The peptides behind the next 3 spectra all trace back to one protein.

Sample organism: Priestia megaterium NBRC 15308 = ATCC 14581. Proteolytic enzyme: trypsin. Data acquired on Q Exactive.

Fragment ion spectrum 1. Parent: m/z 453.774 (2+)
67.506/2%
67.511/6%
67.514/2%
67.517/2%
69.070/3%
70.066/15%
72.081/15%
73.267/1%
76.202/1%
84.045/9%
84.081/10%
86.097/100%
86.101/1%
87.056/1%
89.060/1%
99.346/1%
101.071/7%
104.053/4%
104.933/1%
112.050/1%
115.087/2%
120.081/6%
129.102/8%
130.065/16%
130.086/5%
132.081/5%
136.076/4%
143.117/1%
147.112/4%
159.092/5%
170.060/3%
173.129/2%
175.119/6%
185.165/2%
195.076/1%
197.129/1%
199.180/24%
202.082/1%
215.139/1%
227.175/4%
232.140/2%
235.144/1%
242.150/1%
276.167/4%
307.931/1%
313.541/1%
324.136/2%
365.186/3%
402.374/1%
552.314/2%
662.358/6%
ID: ILQYLTR
Certainty: 0.85
Identified fragments:
175.119 → y1
276.167 → y2
552.314 → y4
227.175 → b2
662.358 → y5-18
199.180 → a2
197.129 → int LT-18
215.139 → int LT
242.150 → int LQ
84.045 → immonium Q-17
86.097 → immonium L/I
101.071 → immonium Q
136.076 → immonium Y

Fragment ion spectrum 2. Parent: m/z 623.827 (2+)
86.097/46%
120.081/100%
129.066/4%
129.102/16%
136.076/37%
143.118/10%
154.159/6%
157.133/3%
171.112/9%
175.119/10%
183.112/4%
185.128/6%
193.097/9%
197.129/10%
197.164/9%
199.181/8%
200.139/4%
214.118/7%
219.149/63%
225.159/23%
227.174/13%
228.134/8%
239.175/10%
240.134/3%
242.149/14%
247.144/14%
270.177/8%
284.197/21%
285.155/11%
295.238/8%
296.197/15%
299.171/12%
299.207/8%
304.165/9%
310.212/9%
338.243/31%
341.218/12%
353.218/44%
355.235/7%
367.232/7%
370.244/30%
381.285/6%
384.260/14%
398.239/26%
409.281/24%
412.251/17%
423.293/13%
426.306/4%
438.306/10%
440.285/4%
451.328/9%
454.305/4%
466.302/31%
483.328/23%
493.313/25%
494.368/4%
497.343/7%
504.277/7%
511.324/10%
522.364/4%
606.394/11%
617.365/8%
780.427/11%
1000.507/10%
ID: VFGYYIEVTR
Certainty: 0.99
Identified fragments:
175.119 → y1
504.277 → y4
617.365 → y5
780.427 → y6
1000.507 → y8
247.144 → b2
304.165 → b3
219.149 → a2
86.097 → immonium L/I
120.081 → immonium F
136.076 → immonium Y

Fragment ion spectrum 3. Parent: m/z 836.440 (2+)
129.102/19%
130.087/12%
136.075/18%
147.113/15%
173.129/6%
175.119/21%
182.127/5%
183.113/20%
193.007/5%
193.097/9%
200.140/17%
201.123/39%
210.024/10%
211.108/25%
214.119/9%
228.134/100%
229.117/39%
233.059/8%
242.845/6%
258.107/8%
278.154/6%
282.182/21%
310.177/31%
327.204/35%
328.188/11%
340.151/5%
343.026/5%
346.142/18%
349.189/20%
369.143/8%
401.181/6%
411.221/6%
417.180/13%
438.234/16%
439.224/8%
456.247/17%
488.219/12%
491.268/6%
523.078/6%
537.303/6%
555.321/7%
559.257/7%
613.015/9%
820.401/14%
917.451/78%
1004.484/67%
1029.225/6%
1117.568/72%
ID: EVVQVISPGTLMNER
Certainty: 0.99
Identified fragments:
175.119 → y1
820.401 → y7
917.451 → y8
1004.484 → y9
1117.568 → y10
229.117 → b2
328.188 → b3
456.247 → b4
555.321 → b5
401.181 → y3-17
211.108 → b2-18
310.177 → b3-18
438.234 → b4-18
439.224 → b4-17
537.303 → b5-18
201.123 → a2
200.140 → int VQ-28
228.134 → int VQ
327.204 → int VVQ
488.219 → int LMNE

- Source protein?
  DNA mismatch repair protein MutS (mutS, A0A0B6AVR5).

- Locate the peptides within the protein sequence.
  EVVQVISPGTLMNER (103-117), ILQYLTR (226-232), VFGYYIEVTR (460-469).

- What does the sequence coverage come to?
  The covered part amounts to 32 of 885 residues (4%).